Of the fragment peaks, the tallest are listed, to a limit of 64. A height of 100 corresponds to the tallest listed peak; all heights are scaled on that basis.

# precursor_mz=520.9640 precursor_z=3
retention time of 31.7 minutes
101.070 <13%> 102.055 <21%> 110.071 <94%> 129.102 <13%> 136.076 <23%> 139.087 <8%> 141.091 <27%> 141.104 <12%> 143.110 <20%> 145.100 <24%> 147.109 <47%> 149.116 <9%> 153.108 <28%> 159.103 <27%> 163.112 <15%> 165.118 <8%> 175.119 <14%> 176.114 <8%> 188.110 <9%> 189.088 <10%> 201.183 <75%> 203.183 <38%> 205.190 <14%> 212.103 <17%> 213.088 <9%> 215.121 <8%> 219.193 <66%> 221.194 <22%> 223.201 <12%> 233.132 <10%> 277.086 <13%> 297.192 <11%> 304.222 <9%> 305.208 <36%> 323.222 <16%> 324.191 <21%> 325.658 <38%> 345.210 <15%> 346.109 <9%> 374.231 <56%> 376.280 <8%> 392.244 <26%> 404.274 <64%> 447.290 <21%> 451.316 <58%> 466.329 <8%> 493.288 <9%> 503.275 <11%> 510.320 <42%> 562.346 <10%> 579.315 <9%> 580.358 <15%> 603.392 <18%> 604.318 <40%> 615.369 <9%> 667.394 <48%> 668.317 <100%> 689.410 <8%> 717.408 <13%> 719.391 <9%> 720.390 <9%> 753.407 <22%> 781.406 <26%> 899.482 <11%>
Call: (+304.21)-SEM(+15.99)LISEK(+304.21)
ID confidence: near certain
Modifications: an iTRAQ 8-plex tag on the N-terminus, oxidation on M3 and an iTRAQ 8-plex tag on K8
Elemental formula: C53[13C]14H117N15[15N]2O22S
Calculated monoisotopic mass: 1559.8690 Da
Intensity explained: 28%
Neutral mass: 1559.870 Da
Interpreted peaks:
101.070 <13%>(none) 102.055 <21%>(E immonium) 110.071 <94%>(none) 129.102 <13%>(none) 136.076 <23%>(none) 139.087 <8%>(none) 141.091 <27%>(none) 141.104 <12%>(none) 143.110 <20%>(none) 145.100 <24%>(none) 147.109 <47%>(none) 149.116 <9%>(none) 153.108 <28%>(none) 159.103 <27%>(none) 163.112 <15%>(none) 165.118 <8%>(none) 175.119 <14%>(none) 176.114 <8%>(none) 188.110 <9%>(none) 189.088 <10%>(none) 201.183 <75%>(none) 203.183 <38%>(none) 205.190 <14%>(none) 212.103 <17%>(none) 213.088 <9%>(none) 215.121 <8%>(none) 219.193 <66%>(none) 221.194 <22%>(none) 223.201 <12%>(none) 233.132 <10%>(none) 277.086 <13%>(none) 297.192 <11%>(none) 304.222 <9%>(none) 305.208 <36%>(none) 323.222 <16%>(none) 324.191 <21%>(none) 325.658 <38%>(none) 345.210 <15%>(none) 346.109 <9%>(none) 374.231 <56%>(none) 376.280 <8%>(none) 392.244 <26%>(b1+) 404.274 <64%>(none) 447.290 <21%>(y5++) 451.316 <58%>(y1+) 466.329 <8%>(none) 493.288 <9%>(a2+) 503.275 <11%>(b2-H2O+) 510.320 <42%>(none) 562.346 <10%>(y2-H2O+) 579.315 <9%>(none) 580.358 <15%>(y2+) 603.392 <18%>(none) 604.318 <40%>(b3-CH4SO+) 615.369 <9%>(none) 667.394 <48%>(y3+) 668.317 <100%>(b3+) 689.410 <8%>(none) 717.408 <13%>(b4-CH4SO+) 719.391 <9%>(none) 720.390 <9%>(none) 753.407 <22%>(a4+) 781.406 <26%>(b4+) 899.482 <11%>(none)

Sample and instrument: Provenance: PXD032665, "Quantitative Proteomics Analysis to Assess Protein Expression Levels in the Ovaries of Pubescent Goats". Organism(s): Capra hircus. Digestion of the proteins employed trypsin. Instrument used: Q Exactive HF.